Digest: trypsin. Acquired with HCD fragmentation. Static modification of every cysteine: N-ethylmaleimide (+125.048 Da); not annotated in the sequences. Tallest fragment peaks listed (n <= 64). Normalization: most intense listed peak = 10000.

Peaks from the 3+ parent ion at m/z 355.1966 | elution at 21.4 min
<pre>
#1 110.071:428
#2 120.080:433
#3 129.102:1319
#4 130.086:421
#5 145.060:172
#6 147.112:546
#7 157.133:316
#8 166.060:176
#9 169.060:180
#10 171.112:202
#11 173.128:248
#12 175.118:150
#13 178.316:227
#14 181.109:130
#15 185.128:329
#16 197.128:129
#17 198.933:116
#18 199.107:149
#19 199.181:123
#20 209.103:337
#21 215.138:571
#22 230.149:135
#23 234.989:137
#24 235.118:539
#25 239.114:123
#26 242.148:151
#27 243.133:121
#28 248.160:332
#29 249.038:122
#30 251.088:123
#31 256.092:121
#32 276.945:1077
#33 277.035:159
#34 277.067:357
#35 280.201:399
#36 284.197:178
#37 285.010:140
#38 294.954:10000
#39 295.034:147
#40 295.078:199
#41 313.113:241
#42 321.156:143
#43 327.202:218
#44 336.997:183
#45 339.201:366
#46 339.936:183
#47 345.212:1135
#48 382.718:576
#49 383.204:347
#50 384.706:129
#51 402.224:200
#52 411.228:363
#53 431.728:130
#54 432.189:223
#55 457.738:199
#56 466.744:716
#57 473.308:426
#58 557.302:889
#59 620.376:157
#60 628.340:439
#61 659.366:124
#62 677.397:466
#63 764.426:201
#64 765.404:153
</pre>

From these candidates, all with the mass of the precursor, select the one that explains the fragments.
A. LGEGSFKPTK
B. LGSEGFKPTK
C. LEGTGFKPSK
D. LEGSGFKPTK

Choice D (LEGSGFKPTK).

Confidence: 99%
Peak assignments:
ion	m/z
y1-18	129.102
y3	345.212
y9-18^2	466.744
y7^2	382.718
a2	215.138
y1	147.112
y6	677.397
immonium F	120.080
y4	473.308
y1-17	130.086
y6^2	339.201
y8^2	411.228
y2	248.160
y3-18	327.202
y7	764.426
y8-18^2	402.224
y5	620.376
y2-18	230.149
b2	243.133